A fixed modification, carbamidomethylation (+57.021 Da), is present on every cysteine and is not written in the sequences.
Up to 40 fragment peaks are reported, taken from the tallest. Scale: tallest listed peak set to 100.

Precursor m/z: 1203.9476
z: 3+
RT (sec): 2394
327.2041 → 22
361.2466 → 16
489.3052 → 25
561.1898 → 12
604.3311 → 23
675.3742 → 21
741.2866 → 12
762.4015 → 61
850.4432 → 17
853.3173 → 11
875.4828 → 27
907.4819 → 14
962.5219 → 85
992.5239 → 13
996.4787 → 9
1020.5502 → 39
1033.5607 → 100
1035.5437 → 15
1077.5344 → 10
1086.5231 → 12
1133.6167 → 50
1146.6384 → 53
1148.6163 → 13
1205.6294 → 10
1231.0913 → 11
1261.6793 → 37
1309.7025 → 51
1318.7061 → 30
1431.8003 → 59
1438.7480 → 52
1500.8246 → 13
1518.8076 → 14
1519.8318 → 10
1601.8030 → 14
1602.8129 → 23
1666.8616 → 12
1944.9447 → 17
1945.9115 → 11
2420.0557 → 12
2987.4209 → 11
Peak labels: 361.2466 -> y3, 489.3052 -> y4, 604.3311 -> y5, 675.3742 -> y6, 762.4015 -> y7, 875.4828 -> y8, 962.5219 -> y9, 1033.5607 -> y10, 1146.6384 -> y11, 1309.7025 -> y12, 1438.7480 -> y13, 1601.8030 -> y14, 1944.9447 -> y17, 327.2041 -> b3, 850.4432 -> b8, 1020.5502 -> b10, 1133.6167 -> b11, 1261.6793 -> b12, 1318.7061 -> b13, 1431.8003 -> b14, 1518.8076 -> b15, 1086.5231 -> b20(2+), 1500.8246 -> b15-H2O, 996.4787 -> b19-NH3(2+), 1077.5344 -> b20-H2O(2+), 1602.8129 -> y14 M+1
Best candidate: VQVLEGHSGIIQGISFDNNYEYLASLSADQTLK
P(correct): 99%
Mods: none
Calculated mass: 3608.7999 Da
Cleavages seen: 21 of 32
Order not fixed by the main ion series: V1-V3, L4-S8, G9-I10, D17-N19, T31-K33

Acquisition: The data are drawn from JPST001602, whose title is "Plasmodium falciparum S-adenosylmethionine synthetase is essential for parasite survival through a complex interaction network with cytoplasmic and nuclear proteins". Conditions of this sample: organism: Plasmodium falciparum; strain: NF54; extract: streptavidin pull-down of biotinylated proteins; method: nanoLC-MS/MS Orbitrap Exploris 480 DDA positive mode. Enzyme: trypsin. Peptides were fragmented with HCD.